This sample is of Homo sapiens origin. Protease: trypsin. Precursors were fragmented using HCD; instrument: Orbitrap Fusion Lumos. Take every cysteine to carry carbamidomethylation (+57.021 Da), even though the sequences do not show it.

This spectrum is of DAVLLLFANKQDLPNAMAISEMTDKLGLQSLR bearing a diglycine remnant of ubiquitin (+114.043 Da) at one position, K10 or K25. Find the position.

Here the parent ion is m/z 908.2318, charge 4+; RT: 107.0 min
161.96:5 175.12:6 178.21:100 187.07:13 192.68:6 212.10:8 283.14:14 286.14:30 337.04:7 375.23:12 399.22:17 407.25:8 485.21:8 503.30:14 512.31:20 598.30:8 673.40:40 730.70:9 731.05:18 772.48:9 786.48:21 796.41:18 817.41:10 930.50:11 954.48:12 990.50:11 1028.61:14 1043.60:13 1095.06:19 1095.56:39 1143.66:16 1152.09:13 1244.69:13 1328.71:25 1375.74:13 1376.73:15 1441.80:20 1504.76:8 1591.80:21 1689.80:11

Take b12 at 1328.71, b13 at 1441.80 and y13 at 1591.80: this evidence fits K25 and not K10. The modification is on K25: DAVLLLFANKQDLPNAMAISEMTDK[GG]LGLQSLR.

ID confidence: very high, 99%
Labelled peaks:
175.12,y1 +R
375.23,y3 +SL
503.30,y4 +Q
673.40,y6 +GL
786.48,y7 +L
1028.61,y8 +K[GG]
1143.66,y9 +D
1244.69,y10 +T
1375.74,y11 +M
1504.76,y12 +E
1591.80,y13 +S
796.41,y13++
1095.06,y19++
187.07,b2 +DA
286.14,b3 +V
399.22,b4 +L
512.31,b5 +L
772.48,b7 +LF
1328.71,b12
1441.80,b13 +L
212.10,PN internal
283.14,PNA internal
485.21,PNAMA internal
598.30,PNAMAI internal
1095.56,y19++ M+1
1376.73,y11 M+1